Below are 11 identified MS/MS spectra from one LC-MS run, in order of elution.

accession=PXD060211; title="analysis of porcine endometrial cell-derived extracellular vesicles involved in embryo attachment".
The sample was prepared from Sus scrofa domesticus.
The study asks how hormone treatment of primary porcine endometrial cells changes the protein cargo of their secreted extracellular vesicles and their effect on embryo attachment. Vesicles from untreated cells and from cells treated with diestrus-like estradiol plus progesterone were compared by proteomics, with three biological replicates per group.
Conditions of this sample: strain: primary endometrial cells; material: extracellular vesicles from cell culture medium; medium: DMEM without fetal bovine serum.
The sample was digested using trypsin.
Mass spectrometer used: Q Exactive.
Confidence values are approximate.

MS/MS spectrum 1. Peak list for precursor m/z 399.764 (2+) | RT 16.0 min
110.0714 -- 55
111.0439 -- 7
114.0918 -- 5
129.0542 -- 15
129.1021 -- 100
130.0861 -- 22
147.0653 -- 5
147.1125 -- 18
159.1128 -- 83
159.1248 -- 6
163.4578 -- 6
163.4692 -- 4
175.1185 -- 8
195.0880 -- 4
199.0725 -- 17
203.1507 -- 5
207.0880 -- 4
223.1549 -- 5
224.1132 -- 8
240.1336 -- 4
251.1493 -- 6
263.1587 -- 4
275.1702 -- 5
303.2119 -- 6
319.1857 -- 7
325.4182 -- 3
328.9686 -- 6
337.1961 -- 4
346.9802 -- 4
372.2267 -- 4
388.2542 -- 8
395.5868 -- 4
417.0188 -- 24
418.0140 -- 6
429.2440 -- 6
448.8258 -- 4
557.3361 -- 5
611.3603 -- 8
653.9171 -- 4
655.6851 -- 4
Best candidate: KLKGPQK
Assignment confidence: 90%
Also possible: none
What each peak is: 129.1021 [y1-H2O], 130.0861 [y1-NH3], 147.1125 [y1], 275.1702 [y2], 372.2267 [y3], 429.2440 [y4], 557.3361 [y5]

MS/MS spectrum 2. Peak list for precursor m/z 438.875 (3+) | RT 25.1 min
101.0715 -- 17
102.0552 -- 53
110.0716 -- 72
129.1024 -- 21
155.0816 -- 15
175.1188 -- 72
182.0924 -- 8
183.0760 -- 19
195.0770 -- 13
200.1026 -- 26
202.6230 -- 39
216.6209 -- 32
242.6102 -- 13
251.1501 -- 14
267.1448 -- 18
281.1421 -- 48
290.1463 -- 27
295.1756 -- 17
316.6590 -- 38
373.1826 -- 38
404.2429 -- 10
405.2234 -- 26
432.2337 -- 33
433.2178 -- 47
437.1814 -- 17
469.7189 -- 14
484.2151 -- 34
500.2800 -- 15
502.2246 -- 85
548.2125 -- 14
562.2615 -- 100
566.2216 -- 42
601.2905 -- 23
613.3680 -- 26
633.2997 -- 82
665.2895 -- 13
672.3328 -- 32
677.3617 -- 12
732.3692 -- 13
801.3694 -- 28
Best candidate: QALHEAVEM[+15.9949]DR
Assignment confidence: 99%
Also possible: none
What each peak is: 101.0715 [a1], 102.0552 [Imm-E], 110.0716 [Imm-H], 175.1188 [y1], 182.0924 [b2-H2O], 183.0760 [b2-NH3], 200.1026 [b2], 216.6209 [b4-H2O²⁺], 251.1501 [internal LH], 281.1421 [b5-H2O²⁺], 290.1463 [y2], 295.1756 [b3-H2O], 316.6590 [b6-H2O²⁺], 373.1826 [y3-CH4SO], 432.2337 [b4-H2O], 433.2178 [b4-NH3], 437.1814 [y3], 502.2246 [y4-CH4SO], 548.2125 [y4-H2O], 562.2615 [b5-NH3], 566.2216 [y4], 601.2905 [y5-CH4SO], 633.2997 [b6-NH3], 665.2895 [y5], 672.3328 [y6-CH4SO], 732.3692 [b7-NH3], 801.3694 [y7-CH4SO]

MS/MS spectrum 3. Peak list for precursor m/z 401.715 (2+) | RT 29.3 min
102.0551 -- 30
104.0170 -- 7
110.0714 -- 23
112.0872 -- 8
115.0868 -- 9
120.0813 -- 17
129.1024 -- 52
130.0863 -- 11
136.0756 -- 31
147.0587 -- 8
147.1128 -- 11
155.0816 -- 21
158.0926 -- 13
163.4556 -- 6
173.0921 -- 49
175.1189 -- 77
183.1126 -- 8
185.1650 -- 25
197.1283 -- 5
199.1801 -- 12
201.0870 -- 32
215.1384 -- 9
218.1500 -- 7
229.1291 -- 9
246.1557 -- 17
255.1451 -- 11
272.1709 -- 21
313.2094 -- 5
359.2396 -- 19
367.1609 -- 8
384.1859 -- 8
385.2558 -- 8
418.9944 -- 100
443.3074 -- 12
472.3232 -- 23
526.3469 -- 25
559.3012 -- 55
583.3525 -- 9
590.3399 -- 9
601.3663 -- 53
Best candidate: SGVC[+71.0371]IPR
Assignment confidence: 90%
Also possible: none
What each peak is: 112.0872 [Imm-R-NH3], 158.0926 [y1-NH3], 175.1189 [y1], 255.1451 [y2-NH3], 272.1709 [y2], 385.2558 [y3], 559.3012 [y4]

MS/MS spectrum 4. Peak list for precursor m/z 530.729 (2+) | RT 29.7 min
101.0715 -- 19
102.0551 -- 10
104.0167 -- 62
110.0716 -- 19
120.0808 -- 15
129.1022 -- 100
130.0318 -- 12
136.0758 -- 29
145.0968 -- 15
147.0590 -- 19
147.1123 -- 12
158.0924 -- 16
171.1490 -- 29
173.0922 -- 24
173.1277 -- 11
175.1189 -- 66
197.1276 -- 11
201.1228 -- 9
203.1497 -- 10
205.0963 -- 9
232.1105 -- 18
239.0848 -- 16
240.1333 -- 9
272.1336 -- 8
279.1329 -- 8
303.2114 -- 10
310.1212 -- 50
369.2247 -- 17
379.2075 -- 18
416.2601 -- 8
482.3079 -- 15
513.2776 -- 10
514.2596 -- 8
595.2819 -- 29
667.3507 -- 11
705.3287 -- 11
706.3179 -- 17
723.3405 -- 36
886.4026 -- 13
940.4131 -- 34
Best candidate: C[+71.0371]YQSEFGR
Assignment confidence: 90%
Also possible: none
What each peak is: 101.0715 [Imm-Q], 102.0551 [Imm-E], 120.0808 [Imm-F], 136.0758 [Imm-Y], 147.0590 [a1], 158.0924 [y1-NH3], 175.1189 [y1], 310.1212 [a2], 379.2075 [y3], 595.2819 [y5], 705.3287 [y6-H2O], 706.3179 [y6-NH3], 723.3405 [y6], 886.4026 [y7]

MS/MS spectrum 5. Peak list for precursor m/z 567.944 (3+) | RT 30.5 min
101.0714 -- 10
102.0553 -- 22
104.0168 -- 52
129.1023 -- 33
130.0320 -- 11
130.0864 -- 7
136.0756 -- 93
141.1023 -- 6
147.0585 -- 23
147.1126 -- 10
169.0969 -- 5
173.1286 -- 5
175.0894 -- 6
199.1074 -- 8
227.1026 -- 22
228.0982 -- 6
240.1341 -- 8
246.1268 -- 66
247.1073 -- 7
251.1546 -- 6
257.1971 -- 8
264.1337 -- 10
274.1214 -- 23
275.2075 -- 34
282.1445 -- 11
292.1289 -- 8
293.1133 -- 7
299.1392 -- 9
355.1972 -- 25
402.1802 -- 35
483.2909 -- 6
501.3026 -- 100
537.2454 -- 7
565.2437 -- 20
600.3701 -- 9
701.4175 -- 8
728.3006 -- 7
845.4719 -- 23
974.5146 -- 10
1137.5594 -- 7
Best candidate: C[+71.0371]VQYYEGSTVPEKK
Assignment confidence: 90%
Also possible: none
What each peak is: 101.0714 [Imm-Q], 102.0553 [Imm-E], 129.1023 [y1-H2O], 130.0864 [y1-NH3], 136.0756 [Imm-Y], 147.0585 [a1], 147.1126 [y1], 199.1074 [internal PE-CO], 227.1026 [internal PE], 246.1268 [a2], 251.1546 [y4²⁺], 257.1971 [y2-H2O], 264.1337 [internal QY-CO], 274.1214 [b2], 275.2075 [y2], 292.1289 [internal QY], 293.1133 [internal YE], 355.1972 [internal PEK], 402.1802 [b3], 483.2909 [y4-H2O], 501.3026 [y4], 537.2454 [a4], 565.2437 [b4], 600.3701 [y5], 701.4175 [y6], 728.3006 [b5], 845.4719 [y8], 974.5146 [y9]

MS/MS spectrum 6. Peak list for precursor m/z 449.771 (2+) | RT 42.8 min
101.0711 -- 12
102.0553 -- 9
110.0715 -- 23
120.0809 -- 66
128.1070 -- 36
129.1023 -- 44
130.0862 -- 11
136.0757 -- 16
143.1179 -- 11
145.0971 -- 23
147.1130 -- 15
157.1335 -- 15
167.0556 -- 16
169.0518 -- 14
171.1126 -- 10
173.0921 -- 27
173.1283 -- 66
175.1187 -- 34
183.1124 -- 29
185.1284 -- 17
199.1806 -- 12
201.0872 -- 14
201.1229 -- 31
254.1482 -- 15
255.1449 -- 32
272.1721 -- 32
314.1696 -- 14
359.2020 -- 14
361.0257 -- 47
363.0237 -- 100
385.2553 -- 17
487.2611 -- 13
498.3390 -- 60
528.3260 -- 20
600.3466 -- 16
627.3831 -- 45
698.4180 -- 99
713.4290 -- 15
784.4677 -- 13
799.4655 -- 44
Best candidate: VTAELIPR
Assignment confidence: 99%
Also possible: none
What each peak is: 102.0553 [Imm-E], 145.0971 [internal TA-CO], 173.0921 [internal TA], 173.1283 [a2], 175.1187 [y1], 183.1124 [b2-H2O], 201.0872 [internal AE], 201.1229 [b2], 254.1482 [b3-H2O], 255.1449 [y2-NH3], 272.1721 [y2], 314.1696 [internal AEL], 385.2553 [y3], 498.3390 [y4], 698.4180 [y6], 799.4655 [y7]

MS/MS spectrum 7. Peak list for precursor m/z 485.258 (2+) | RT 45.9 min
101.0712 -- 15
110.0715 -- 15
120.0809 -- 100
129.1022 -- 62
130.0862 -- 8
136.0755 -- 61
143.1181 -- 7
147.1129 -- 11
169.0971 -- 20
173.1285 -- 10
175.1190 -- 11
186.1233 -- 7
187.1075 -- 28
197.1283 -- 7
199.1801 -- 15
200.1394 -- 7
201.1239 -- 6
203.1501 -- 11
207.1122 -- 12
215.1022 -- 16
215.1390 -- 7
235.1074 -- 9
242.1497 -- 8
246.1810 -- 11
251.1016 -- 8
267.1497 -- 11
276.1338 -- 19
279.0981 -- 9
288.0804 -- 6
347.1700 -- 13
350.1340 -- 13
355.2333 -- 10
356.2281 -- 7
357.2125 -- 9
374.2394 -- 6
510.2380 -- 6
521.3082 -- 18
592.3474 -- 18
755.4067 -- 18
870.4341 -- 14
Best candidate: VDYAFQVK
Assignment confidence: 99%
Also possible: none
What each peak is: 101.0712 [Imm-Q], 120.0809 [Imm-F], 129.1022 [y1-H2O], 130.0862 [y1-NH3], 136.0755 [Imm-Y], 147.1129 [y1], 187.1075 [a2], 207.1122 [internal YA-CO], 215.1022 [b2], 235.1074 [internal YA], 246.1810 [y2], 251.1016 [internal DY-CO], 276.1338 [internal FQ], 279.0981 [internal DY], 347.1700 [internal AFQ], 350.1340 [internal DYA], 356.2281 [y3-H2O], 357.2125 [y3-NH3], 374.2394 [y3], 510.2380 [internal YAFQ], 521.3082 [y4], 592.3474 [y5], 755.4067 [y6], 870.4341 [y7]

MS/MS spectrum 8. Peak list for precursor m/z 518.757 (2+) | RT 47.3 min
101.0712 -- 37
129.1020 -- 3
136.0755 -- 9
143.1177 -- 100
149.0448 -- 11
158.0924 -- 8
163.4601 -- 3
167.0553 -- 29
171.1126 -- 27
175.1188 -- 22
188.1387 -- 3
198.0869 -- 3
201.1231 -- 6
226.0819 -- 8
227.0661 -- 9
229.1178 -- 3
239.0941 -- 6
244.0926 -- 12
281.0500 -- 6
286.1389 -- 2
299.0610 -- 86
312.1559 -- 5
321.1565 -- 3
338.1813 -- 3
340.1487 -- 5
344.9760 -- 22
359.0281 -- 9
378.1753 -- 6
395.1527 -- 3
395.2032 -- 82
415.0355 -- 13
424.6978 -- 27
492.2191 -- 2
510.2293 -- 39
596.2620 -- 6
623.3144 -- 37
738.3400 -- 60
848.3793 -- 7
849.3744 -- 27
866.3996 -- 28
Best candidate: GLQDLDGYR
Assignment confidence: 99%
Also possible: none
What each peak is: 101.0712 [Imm-Q], 136.0755 [Imm-Y], 143.1177 [a2], 158.0924 [y1-NH3], 171.1126 [b2], 175.1188 [y1], 201.1231 [internal DL-CO], 229.1178 [internal DL], 244.0926 [internal QD], 286.1389 [internal LDG], 321.1565 [y2-NH3], 338.1813 [y2], 378.1753 [y3-NH3], 395.2032 [y3], 424.6978 [y7-H2O²⁺], 492.2191 [y4-H2O], 510.2293 [y4], 623.3144 [y5], 738.3400 [y6], 849.3744 [y7-NH3], 866.3996 [y7]

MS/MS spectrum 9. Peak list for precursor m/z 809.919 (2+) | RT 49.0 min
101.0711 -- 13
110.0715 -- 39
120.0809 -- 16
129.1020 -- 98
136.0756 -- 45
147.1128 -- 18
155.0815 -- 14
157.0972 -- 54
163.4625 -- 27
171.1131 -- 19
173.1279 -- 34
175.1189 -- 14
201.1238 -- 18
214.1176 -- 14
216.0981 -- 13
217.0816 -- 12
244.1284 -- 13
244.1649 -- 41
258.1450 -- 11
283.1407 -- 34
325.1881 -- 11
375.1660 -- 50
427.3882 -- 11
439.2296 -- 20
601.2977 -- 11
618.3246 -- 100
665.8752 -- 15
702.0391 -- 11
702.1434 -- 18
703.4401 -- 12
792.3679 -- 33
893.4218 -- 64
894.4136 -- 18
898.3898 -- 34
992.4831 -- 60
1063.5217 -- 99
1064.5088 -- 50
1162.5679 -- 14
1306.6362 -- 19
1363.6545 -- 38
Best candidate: GVVGGSVAVTC[+71.0371]PYNPK
Assignment confidence: 90%
Also possible: none
What each peak is: 129.1020 [a2], 136.0756 [Imm-Y], 147.1128 [y1], 157.0972 [b2], 171.1131 [internal VA], 173.1279 [internal VT-CO], 201.1238 [internal VT], 214.1176 [internal VGG], 244.1284 [internal GSV], 244.1649 [y2], 258.1450 [internal SVA], 375.1660 [internal VTC[+71.0371]], 439.2296 [b6-H2O], 601.2977 [y5-NH3], 618.3246 [y5], 792.3679 [y6], 893.4218 [y7], 992.4831 [y8], 1063.5217 [y9], 1306.6362 [y12], 1363.6545 [y13]

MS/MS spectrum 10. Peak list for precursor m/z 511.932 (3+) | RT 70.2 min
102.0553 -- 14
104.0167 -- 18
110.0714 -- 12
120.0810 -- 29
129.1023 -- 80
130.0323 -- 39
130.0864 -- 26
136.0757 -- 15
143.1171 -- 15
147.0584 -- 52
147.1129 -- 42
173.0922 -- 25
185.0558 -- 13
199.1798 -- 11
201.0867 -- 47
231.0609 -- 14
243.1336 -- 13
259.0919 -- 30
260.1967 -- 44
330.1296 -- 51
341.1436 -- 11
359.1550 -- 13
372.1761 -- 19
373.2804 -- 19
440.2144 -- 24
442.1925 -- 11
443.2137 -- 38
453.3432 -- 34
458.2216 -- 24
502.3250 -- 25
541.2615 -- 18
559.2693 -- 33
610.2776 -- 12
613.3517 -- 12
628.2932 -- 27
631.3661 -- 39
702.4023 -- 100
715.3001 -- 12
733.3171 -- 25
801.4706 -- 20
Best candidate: DDKVTC[+71.0371]VAEELLK
Assignment confidence: 90%
Also possible: none
What each peak is: 102.0553 [Imm-E], 129.1023 [y1-H2O], 130.0864 [y1-NH3], 147.1129 [y1], 173.0922 [internal AE-CO], 201.0867 [internal AE], 231.0609 [b2], 243.1336 [internal EL], 259.0919 [internal EE], 260.1967 [y2], 330.1296 [internal AEE], 341.1436 [b3-H2O], 359.1550 [b3], 372.1761 [internal EEL], 373.2804 [y3], 440.2144 [b4-H2O], 443.2137 [b8-H2O²⁺], 458.2216 [b4], 502.3250 [y4], 541.2615 [b5-H2O], 559.2693 [b5], 613.3517 [y5-H2O], 631.3661 [y5], 702.4023 [y6], 715.3001 [b6-H2O], 733.3171 [b6], 801.4706 [y7]

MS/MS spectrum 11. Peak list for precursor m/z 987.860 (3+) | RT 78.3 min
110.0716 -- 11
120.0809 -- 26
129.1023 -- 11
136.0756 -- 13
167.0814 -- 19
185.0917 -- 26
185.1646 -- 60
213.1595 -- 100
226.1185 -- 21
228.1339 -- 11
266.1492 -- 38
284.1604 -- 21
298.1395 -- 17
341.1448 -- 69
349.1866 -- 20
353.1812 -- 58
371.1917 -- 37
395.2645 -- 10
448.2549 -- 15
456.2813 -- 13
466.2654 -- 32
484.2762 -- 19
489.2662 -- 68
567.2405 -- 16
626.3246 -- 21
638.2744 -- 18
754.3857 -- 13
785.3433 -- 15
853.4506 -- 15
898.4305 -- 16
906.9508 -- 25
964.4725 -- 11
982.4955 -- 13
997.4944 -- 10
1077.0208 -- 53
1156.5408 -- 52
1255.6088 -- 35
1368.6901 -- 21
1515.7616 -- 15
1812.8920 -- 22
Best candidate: VLLPSVSIPQDPEAFLVC[+71.0371]EVQHPSGTK
Assignment confidence: 90%
Also possible: none
What each peak is: 110.0716 [Imm-H], 120.0809 [Imm-F], 129.1023 [y1-H2O], 167.0814 [internal PS-H2O], 185.0917 [internal PS], 185.1646 [a2], 213.1595 [b2], 226.1185 [internal PQ], 228.1339 [internal VQ], 266.1492 [internal PSV-H2O], 284.1604 [internal PSV], 298.1395 [internal PEA], 341.1448 [internal PQD], 371.1917 [internal PSVS], 484.2762 [internal PSVSI], 489.2662 [y5], 567.2405 [internal PQDPE], 626.3246 [y6], 638.2744 [internal PQDPEA], 754.3857 [y7], 853.4506 [y8], 898.4305 [y16-NH3²⁺], 906.9508 [y16²⁺], 964.4725 [y17²⁺], 982.4955 [y9], 1077.0208 [y19²⁺], 1156.5408 [y10], 1255.6088 [y11], 1368.6901 [y12], 1515.7616 [y13], 1812.8920 [y16]